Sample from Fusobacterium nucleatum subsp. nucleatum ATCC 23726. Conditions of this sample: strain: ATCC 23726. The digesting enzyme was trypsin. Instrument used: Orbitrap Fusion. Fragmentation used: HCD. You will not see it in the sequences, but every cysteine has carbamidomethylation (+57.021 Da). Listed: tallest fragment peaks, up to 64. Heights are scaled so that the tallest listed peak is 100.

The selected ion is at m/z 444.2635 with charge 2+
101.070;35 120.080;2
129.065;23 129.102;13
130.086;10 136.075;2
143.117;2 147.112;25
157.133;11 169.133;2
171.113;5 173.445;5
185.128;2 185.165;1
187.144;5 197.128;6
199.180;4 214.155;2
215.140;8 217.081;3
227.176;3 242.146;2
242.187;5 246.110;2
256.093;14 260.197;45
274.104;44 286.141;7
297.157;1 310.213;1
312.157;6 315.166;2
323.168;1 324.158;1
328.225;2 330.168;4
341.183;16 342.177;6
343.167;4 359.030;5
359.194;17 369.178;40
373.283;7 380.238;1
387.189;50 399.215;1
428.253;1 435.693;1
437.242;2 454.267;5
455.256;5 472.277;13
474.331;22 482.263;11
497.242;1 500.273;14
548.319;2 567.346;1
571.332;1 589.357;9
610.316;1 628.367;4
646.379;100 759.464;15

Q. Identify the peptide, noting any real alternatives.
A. GAIGDTIIK [secure]

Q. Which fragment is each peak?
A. 147.112 y1 | 260.197 y2 | 373.283 y3 | 474.331 y4 | 589.357 y5 | 646.379 y6 | 759.464 y7 | 380.238 y7++ | 129.065 b2 | 129.102 y1-H2O | 130.086 y1-NH3 | 242.187 y2-H2O | 628.367 y6-H2O | 497.242 b6-H2O | 610.316 b7-H2O | 101.070 a2 | 214.155 a3 | 143.117 internal IG-CO | 157.133 internal AI-CO | 171.113 internal IG | 185.128 internal AI | 187.144 internal TI-CO | 197.128 internal TI-H2O | 199.180 internal II-CO | 215.140 internal TI | 217.081 internal DT | 227.176 internal II | 256.093 internal GDT-H2O | 274.104 internal GDT | 286.141 internal IGD | 310.213 internal TII-H2O | 312.157 internal DTI-H2O | 328.225 internal TII | 330.168 internal DTI | 387.189 internal IGDT

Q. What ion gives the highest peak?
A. m/z 646.379 is identified as y6, representing the last 6 residues (GDTIIK), charge 1+.

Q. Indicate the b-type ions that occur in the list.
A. b2.

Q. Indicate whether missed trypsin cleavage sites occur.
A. None present.